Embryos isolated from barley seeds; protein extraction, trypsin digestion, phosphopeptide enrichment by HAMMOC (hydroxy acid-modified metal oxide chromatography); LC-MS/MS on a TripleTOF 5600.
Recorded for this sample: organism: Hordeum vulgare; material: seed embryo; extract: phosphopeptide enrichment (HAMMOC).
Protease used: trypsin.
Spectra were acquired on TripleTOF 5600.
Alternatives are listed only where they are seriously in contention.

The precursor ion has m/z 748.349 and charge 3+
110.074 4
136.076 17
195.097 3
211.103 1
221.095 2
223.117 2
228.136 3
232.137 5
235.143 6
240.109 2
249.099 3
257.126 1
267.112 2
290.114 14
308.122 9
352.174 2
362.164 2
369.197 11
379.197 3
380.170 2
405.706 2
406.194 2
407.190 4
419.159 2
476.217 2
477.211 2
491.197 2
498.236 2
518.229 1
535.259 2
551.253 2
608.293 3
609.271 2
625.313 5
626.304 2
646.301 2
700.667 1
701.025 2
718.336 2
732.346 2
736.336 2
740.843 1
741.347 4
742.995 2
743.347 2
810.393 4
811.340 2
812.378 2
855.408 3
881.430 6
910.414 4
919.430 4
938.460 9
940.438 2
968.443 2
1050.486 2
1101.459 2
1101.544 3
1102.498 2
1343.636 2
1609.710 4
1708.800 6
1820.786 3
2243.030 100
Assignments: 232.14 [y2 +GR], 369.20 [y3 +H], 625.31 [y5 +QQ], 810.39 [y7 +GQ], 405.71 [y7^2], 881.43 [y8 +A], 938.46 [y9 +G], 551.25 [y10^2 +Y], 1343.64 [y13 +GGQ], 740.84 [y14^2 +H], 1609.71 [y15 +Q(deam)], 1708.80 [y16 +V], 968.44 [y18^2 +VQ], 308.12 [b3 +GSY], 407.19 [b4 +V], 535.26 [b5 +Q], 352.17 [y3-NH3], 608.29 [y5-NH3], 736.34 [y6-NH3], 910.41 [y17-NH3^2], 290.11 [b3-H2O], 518.23 [b5-NH3], 379.20 [a4], 2243.03 [prec], 110.07 [imm. H], 136.08 [imm. Y]
Plausible peptides:
1. GSYVQVQ(deam)HGGQYGAGQQQHGR - 0.90
2. GSYVQ(deam)VQHGGQYGAGQQQHGR - 0.05
Too few site-determining ions to place the modification firmly.
Mods: deamidation on Q7; Molecular formula: C94H139N33O32; Share of listed intensity explained: 73%; Bonds covered: 13 of 20; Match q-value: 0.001; Observed mass: 2242.025 Da